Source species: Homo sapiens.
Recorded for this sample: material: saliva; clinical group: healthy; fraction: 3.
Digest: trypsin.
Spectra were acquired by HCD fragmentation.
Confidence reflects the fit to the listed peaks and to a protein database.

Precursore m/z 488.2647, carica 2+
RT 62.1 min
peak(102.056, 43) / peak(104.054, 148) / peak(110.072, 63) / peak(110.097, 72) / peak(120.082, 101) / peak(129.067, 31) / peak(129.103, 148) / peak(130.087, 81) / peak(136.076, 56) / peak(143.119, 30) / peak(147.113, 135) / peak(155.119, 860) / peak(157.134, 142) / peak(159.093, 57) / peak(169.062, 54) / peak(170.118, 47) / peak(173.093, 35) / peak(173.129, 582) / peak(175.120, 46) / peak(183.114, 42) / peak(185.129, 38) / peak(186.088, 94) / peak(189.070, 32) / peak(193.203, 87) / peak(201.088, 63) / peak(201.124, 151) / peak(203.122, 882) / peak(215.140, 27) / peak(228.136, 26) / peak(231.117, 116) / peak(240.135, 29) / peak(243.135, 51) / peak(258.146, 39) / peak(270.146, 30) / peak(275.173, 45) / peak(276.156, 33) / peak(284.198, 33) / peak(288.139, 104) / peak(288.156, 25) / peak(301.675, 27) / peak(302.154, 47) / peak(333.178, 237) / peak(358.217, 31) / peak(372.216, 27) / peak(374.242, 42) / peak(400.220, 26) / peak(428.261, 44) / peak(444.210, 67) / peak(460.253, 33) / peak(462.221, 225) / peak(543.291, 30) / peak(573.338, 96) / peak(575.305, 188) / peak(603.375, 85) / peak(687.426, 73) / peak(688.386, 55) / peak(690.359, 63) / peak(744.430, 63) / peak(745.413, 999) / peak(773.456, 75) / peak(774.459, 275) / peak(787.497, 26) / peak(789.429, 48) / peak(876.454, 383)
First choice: VMGLIEGQ(deam)K - almost certain, 99%
Elemental formula: C42H74N10O14S | Theoretical neutral mass: 974.5107 Da | Precursor neutral mass: 974.515 Da
Assignments:
- imm. E, 102.056
- imm. M, 104.054
- y1-H2O, 129.103
- y1-NH3, 130.087
- y1, 147.113
- internal MG, 189.070
- a2, 203.122
- internal IE-CO, 215.140
- b2, 231.117
- internal IE, 243.135
- y2-H2O, 258.146
- y2, 276.156
- internal GLI, 284.198
- b3, 288.139
- y5²⁺, 288.156
- internal MGL, 302.154
- y3, 333.178
- y4-H2O, 444.210
- y4, 462.221
- y5, 575.305
- y6, 688.386
- y7, 745.413
- y8, 876.454